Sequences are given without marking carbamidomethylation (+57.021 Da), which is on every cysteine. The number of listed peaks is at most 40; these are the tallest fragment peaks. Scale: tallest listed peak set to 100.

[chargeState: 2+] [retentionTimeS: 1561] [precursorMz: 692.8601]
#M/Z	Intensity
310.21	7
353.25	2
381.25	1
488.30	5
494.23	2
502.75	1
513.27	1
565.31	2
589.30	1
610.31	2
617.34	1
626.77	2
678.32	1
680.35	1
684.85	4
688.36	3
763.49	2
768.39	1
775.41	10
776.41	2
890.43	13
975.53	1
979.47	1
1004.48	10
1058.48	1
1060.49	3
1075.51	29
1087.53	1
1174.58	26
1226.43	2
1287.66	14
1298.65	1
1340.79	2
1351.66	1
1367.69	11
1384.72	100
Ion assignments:
mz,ion
1384.72,parent
1075.51,y10
1174.58,y11
1287.66,y12
890.43,y8
1004.48,y9
775.41,y7
310.21,b3
488.30,y4
688.36,y6
610.31,b6
494.23,y9-NH3++
768.39,b8
381.25,b4
1058.48,y10-NH3
617.34,y5
502.75,y9++
ID: PLVANDSAENKAR (99%)
Modifications: none | Precursor mass error: -3.6 ppm | Cleavages seen: 9 of 12 | Protein: Chemotaxis protein MotB (SAMN05444388_11065, A0A1M5SNU0) | Position in protein: 237-249 | Organism: Flavobacterium johnsoniae | Neutral mass: 1383.706 Da | Termini: one end was not made by the enzyme | Order taken from the database: N10-R13

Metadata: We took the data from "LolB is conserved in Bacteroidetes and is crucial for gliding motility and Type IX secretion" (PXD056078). The origin of the sample is Flavobacterium johnsoniae. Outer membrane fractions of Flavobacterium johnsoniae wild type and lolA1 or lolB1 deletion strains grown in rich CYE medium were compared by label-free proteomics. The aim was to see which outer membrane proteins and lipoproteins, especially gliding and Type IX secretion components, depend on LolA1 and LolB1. The peptides result from digestion with trypsin. Instrument | timsTOF Pro.